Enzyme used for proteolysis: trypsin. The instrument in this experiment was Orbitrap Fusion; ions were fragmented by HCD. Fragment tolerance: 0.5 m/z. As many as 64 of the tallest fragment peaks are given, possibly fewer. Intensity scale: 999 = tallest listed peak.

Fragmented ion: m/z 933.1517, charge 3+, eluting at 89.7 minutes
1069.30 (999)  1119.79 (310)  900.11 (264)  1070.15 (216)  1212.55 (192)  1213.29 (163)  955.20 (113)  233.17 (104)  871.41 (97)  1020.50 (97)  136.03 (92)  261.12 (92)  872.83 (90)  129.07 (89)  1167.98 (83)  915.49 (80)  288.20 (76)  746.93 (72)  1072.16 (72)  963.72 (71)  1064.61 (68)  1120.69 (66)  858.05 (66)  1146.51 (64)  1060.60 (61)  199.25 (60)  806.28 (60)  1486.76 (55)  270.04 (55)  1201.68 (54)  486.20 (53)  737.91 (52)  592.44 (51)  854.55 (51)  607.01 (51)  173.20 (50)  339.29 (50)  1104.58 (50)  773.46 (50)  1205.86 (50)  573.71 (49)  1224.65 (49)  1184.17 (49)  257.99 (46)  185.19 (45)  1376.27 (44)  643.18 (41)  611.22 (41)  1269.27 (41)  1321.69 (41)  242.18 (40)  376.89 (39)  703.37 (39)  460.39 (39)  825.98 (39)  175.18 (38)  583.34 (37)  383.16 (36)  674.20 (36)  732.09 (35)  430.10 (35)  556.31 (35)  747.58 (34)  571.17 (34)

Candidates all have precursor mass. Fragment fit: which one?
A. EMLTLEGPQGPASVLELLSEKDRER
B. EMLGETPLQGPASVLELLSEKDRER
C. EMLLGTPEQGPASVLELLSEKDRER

The answer is EMLGETPLQGPASVLELLSEKDRER, option B. Matched b and y ions stand at 13 for A, 17 for B and 13 for C.

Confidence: 0.99
Ions assigned: y1 = 175.18 | a2 = 233.17 | b2 = 261.12 | y4++ = 288.20 | y5 = 703.37 | b8 or y15++ = 871.41 | y16++ = 900.11 | y17-H2O++ = 955.20 | y18++ = 1020.50 | y19++ = 1069.30 | y20++ = 1119.79 | y21++ = 1184.17 | y22++ = 1212.55 | b12 = 1224.65 | y23++ = 1269.27 | y12 = 1486.76